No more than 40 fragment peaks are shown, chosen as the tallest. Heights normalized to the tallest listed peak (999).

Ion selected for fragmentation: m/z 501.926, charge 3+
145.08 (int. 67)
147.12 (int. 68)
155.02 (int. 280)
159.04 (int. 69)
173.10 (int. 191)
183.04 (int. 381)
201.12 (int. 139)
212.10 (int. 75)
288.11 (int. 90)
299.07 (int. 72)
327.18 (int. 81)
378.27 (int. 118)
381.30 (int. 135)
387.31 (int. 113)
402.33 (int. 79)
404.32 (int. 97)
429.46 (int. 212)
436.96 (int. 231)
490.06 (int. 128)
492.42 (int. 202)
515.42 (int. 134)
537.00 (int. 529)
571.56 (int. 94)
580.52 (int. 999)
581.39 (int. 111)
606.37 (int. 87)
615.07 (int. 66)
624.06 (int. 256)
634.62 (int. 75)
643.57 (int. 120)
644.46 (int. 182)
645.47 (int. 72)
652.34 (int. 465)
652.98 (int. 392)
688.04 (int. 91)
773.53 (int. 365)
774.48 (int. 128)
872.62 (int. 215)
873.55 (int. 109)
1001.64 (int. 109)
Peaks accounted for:
m/z 147.12: y1 +K
m/z 402.33: y3 +RV
m/z 515.42: y4 +L
m/z 644.46: y5 +E
m/z 773.53: y6 +E
m/z 872.62: y7 +V
m/z 436.96: y7^2+
m/z 1001.64: y8 +E
m/z 537.00: y9^2+ +A
m/z 580.52: y10^2+ +S
m/z 624.06: y11^2+ +S
m/z 652.34: y12^2+ +G
m/z 688.04: y13^2+ +A
m/z 201.12: b2 +EA
m/z 492.42: y8-H2O^2+
m/z 571.56: y10-H2O^2+
m/z 615.07: y11-H2O^2+
m/z 643.57: y12-H2O^2+
m/z 183.04: b2-H2O
m/z 327.18: b4-H2O
m/z 173.10: a2
m/z 387.31: y6^2+ or y10^3+
m/z 645.47: y5 13C
m/z 774.48: y6 13C
m/z 873.55: y7 13C
Proposed sequence: EAGSSAEVEELRVK (prob. 0.99)
Mods: none; Monoisotopic mass: 1502.7577 Da; Share of listed intensity explained: 73%; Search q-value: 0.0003; Protein's organism: Ruminiclostridium cellulolyticum

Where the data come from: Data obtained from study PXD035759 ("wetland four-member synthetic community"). Recorded for this sample: organism: Ruminiclostridium cellulolyticum + Desulfovibrio vulgaris + Methanospirillum hungatei + Methanosaeta concilii; strain: H10 + Hildenborough + JF-1 + GP6; material: cells (quad-culture cell pellet); medium: modified VM medium with 10 g/L cellulose. Enzyme: trypsin. The instrument in this experiment was LTQ Orbitrap Elite; ions were fragmented by HCD. The fragment scans are low resolution (about ±0.5 m/z).